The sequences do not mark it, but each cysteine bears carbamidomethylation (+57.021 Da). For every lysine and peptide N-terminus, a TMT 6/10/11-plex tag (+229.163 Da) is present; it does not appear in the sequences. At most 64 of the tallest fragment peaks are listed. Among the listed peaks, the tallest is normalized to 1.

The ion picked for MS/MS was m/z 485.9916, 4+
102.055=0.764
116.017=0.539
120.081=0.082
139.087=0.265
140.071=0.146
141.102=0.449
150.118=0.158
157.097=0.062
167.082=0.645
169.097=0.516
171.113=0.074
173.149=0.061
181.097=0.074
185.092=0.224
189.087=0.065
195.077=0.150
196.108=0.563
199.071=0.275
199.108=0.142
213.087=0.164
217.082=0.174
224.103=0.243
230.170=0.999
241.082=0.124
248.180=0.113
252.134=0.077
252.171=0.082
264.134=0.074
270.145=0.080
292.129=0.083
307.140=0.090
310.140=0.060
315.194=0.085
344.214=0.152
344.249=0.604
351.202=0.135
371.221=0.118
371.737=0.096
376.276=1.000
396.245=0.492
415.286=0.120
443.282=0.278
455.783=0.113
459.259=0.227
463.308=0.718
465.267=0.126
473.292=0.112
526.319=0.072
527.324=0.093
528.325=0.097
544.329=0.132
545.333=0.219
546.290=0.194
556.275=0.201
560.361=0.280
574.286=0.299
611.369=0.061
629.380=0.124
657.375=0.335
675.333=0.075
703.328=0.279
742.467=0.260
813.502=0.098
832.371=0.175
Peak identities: 102.055 imm. E, 230.170 whole tag, 252.134 internal TPA-H2O, 270.145 internal TPA, 315.194 y4-H3PO4++, 371.737 y5-H3PO4++, 376.276 y1, 455.783 y7-H3PO4++, 459.259 a2, 463.308 y2, 546.290 a3, 556.275 b3-H2O, 560.361 y3, 574.286 b3, 629.380 y4-H3PO4, 675.333 y10-H2O++, 703.328 b4, 742.467 y5-H3PO4, 813.502 y6-H3PO4, 832.371 b5
What it could be:
1. PCSEETPAIS(+79.97)PSK (99%)
Mods: phosphorylation on S10
Theoretical neutral mass: 1939.9368 Da
Bonds covered: 6 of 12
Measured neutral mass: 1939.937 Da
Order taken from the database: P1-S3, T6-S10

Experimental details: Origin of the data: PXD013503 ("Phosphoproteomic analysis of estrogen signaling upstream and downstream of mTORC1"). The sample was prepared from Homo sapiens. Sample conditions: strain: MCF-7; material: cells; mixed conditions: estrogen; estrogen plus rapamycin. Which instrument? Q Exactive.